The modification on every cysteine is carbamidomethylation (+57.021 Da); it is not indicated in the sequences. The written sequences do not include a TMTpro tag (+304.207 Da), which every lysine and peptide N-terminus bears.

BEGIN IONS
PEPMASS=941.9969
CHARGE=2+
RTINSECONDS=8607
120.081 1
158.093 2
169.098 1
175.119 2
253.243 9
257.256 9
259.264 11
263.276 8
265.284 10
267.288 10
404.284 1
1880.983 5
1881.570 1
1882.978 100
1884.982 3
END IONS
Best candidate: VMCSLGGLFPAAEAR
Conf.: tentative
Other possibilities: none
Observed mass: 1881.979 Da
Interpreted peaks: y1 175.119 | b1 404.284 | y1-NH3 158.093 | precursor 1882.978 | immonium F 120.081

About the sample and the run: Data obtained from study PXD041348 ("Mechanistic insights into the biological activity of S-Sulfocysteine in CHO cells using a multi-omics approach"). Origin (species): Cricetulus griseus. Digestion of the proteins employed trypsin. Measured on timsTOF Pro.